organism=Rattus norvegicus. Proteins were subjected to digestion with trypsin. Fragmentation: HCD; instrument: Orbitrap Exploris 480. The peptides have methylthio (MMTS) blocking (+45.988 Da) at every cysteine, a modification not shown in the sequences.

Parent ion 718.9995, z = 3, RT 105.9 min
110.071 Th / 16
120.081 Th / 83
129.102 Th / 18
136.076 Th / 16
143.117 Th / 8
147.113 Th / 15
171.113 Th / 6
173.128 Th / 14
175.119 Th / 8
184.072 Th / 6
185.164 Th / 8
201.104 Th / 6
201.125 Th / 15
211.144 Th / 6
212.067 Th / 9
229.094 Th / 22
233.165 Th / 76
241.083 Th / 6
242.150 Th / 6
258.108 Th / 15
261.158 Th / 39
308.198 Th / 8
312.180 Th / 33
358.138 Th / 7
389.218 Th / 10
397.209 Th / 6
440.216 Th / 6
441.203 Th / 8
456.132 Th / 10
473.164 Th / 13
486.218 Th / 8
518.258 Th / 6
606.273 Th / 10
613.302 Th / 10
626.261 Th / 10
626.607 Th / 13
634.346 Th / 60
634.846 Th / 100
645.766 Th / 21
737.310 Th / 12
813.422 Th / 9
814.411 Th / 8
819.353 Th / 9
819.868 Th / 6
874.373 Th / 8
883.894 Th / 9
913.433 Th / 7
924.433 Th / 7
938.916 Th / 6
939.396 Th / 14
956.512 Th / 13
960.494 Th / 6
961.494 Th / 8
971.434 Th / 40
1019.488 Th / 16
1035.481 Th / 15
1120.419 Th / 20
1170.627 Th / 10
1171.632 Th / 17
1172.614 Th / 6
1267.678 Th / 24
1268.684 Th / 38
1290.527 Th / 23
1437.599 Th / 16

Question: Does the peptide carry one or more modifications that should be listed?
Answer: Modifications to report: none.

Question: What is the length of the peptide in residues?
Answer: The peptide has 18 residues.

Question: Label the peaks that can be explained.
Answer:
  110.071 imm H
  120.081 imm F
  129.102 y1-H2O
  143.117 internal GL-CO
  147.113 y1
  171.113 internal GL
  173.128 internal SI-CO
  201.125 internal SI
  233.165 a2
  242.150 internal IQ
  258.108 internal QE
  261.158 b2
  389.218 b3
  486.218 y8++
  518.258 b4
  606.273 y5
  645.766 y11++
  737.310 y6
  819.353 y14++
  874.373 y7
  883.894 y15++
  938.916 b16-H2O++
  939.396 b16-NH3++
  971.434 y8
  1120.419 y9
  1290.527 y11
  1437.599 y12

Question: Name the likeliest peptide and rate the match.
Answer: {"FIQESIFGLCPHMTEDNK": "99%"}

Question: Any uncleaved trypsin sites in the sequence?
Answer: It has none.

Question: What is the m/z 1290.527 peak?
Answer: m/z 1290.527 is labelled y11, which refers to the last 11 residues (GLCPHMTEDNK), charge 1+.

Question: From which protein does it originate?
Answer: Protein disulfide-isomerase A3 (Pdia3, P11598), residues 235 to 252.